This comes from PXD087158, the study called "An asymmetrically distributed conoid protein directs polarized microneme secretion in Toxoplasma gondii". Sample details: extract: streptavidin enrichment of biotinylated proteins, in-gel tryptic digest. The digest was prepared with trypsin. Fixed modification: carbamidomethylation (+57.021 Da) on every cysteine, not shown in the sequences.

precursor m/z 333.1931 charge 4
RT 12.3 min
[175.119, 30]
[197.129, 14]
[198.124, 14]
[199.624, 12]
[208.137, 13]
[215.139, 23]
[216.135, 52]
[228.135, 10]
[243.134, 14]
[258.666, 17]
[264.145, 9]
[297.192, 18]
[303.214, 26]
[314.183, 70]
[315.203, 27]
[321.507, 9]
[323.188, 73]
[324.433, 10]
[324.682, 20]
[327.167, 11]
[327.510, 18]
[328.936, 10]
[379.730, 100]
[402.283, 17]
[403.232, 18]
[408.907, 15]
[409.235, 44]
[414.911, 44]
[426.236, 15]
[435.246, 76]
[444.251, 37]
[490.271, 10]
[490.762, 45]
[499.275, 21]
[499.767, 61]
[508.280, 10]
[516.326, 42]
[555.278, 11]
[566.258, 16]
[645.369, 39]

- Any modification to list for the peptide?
  The answer is no.

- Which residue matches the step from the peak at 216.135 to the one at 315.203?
  Gap: 99.068 | Match: valine (V) | Residue mass: 99.068

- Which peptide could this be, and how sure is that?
  SKVQEIENVKR
Chance of being right: 99%

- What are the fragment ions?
  379.730 is y6^2 | 435.246 is y7-H2O^2 | 323.188 is y5^2 | 314.183 is y5-H2O^2 | 499.767 is y8-NH3^2 | 216.135 is b2 | 414.911 is y10^3 | 516.326 is y4 | 645.369 is y5 | 444.251 is y7^2 | 175.119 is y1 | 315.203 is b3 | 303.214 is y2 | 215.139 is int EI-CO | 499.275 is y8-H2O^2 | 297.192 is b3-H2O | 402.283 is y3 | 258.666 is y4^2 | 426.236 is b4-NH3 | 243.134 is int EI | 198.124 is b2-H2O | 555.278 is b5-NH3 | 508.280 is y8^2 | 328.936 is prec-NH3^4 | 228.135 is int VQ

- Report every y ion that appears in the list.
  y1, y2, y3, y4, y5, y6, y7, y8 and y10.

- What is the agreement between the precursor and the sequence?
  The theoretical value, m/z 333.1926, yields a relative error of +1.6 ppm.

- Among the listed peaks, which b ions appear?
  b2 and b3.

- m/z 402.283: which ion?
  Ion y3 is the peak at m/z 402.283: the last 3 residues (VKR), charge 1+.